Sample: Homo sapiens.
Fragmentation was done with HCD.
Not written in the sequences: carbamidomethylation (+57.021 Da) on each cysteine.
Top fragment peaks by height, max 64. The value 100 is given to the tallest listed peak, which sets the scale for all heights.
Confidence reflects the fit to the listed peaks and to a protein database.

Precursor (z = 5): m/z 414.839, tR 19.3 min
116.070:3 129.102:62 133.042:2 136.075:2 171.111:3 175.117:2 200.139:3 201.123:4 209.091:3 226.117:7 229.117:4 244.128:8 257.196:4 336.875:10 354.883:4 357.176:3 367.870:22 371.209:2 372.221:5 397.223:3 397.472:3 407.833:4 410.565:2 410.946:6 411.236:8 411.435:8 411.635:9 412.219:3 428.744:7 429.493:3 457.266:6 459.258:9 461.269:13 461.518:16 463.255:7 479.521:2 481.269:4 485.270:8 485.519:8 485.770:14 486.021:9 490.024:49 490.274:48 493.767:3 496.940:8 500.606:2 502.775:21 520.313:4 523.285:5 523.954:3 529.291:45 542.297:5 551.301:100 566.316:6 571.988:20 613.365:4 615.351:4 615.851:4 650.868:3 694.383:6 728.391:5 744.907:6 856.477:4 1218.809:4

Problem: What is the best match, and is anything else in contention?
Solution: IDKKPTSAKPSSTTPRLSR
Est. probability: 99%
Alternative assignments: -

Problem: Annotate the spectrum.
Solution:
y1+: 175.117
y8++: 459.258
y9++: 502.775
y10++: 551.301
y10+++: 367.870
y11++: 615.351
y11+++: 410.565
y12++: 650.868
y13++: 694.383
y13+++: 463.255
y14++: 744.907
y14+++: 496.940
y15+++: 529.291
y16+++: 571.988
b2+: 229.117
y9-H2O++: 493.767
y10-H2O++: 542.297
a2+: 201.123
parent-H2O^5: 411.236
parent-NH3^5: 411.435
AK internal: 200.139
DK internal: 244.128
KK internal: 257.196
PTSA internal: 357.176
DKK internal: 372.221
PTSAK internal: 485.270
parent-NH3^5 isotope: 411.635
y11++ isotope: 615.851

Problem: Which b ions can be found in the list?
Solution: b2.